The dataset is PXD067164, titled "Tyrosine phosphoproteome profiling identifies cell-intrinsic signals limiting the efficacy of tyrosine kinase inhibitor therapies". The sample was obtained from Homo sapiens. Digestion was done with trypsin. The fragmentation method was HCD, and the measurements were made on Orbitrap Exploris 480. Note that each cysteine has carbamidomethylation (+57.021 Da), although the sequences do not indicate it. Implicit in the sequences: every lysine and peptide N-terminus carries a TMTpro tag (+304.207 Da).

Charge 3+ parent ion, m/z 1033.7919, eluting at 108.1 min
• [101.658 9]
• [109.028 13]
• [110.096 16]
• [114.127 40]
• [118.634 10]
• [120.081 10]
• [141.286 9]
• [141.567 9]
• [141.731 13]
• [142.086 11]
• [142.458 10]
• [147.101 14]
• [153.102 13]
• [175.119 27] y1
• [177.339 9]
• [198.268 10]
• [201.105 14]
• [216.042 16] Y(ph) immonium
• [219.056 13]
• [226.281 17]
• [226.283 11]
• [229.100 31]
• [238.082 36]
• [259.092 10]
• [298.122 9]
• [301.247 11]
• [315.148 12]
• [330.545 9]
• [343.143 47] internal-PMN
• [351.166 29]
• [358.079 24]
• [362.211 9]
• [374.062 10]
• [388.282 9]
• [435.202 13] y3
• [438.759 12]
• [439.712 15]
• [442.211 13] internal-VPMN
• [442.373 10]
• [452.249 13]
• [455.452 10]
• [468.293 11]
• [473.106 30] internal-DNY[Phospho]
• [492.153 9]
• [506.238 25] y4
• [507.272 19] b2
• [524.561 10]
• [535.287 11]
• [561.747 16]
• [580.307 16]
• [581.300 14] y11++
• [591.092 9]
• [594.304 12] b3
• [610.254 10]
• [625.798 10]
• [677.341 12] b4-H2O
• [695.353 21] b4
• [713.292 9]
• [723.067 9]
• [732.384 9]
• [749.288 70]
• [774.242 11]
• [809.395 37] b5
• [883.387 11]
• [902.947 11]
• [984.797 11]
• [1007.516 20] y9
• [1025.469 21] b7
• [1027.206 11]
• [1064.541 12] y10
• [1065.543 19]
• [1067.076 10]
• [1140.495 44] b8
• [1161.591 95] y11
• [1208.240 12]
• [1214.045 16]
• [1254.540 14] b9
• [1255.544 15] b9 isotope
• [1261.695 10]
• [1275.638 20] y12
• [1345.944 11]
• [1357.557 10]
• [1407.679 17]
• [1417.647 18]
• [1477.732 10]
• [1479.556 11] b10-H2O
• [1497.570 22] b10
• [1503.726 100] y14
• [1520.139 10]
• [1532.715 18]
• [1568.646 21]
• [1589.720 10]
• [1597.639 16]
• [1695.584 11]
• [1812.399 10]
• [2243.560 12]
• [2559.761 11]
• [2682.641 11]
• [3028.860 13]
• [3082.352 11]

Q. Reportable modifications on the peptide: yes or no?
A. Yes. Mods: phosphorylation on Y10.

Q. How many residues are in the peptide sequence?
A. Residue count: 25.

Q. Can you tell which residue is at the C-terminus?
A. That is arginine (R).

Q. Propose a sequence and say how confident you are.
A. SDSTNSEDNY[Phospho]VPMNPGSSTLLAMER (high, 99%)